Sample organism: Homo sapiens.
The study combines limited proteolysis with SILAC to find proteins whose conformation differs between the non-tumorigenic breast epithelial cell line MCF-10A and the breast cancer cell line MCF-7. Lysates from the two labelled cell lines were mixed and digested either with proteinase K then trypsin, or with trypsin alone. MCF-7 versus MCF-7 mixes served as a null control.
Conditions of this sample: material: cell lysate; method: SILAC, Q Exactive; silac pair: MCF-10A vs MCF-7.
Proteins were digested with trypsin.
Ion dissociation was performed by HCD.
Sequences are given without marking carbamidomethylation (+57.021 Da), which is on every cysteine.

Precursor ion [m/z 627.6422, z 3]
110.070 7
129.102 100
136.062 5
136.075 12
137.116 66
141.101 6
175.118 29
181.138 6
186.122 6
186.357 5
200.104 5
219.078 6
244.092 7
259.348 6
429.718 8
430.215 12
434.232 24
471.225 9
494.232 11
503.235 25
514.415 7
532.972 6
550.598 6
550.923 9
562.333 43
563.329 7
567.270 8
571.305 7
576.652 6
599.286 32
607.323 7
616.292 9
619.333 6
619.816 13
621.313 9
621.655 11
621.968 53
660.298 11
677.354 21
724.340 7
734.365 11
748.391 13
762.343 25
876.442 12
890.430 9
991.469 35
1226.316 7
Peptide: RNAEQYKDQADKASTR [almost certain]
PTMs: none
Formula: C76H125N27O29
Theoretical neutral mass: 1879.9137 Da
Intensity explained: 54%
Source protein: Myosin-9 (MYH9, P35579)
Protein positions: 1856-1871
Organism: Homo sapiens
Residues the ladder does not order: R1-E4, A13-T15
Identified fragments:
175.118: y(1)
434.232: y(4)
562.333: y(5)
677.354: y(6)
748.391: y(7)
876.442: y(8)
991.469: y(9)
471.225: b(4)
599.286: b(5)
762.343: b(6)
890.430: b(7)
503.235: b(8)²⁺
567.270: b(9)²⁺
660.298: b(11)²⁺
724.340: b(12)²⁺
429.718: y(8)-H2O²⁺
430.215: y(8)-NH3²⁺
494.232: b(8)-H2O²⁺
621.968: parent-NH3³⁺
244.092: int. DQ
136.075: immonium Y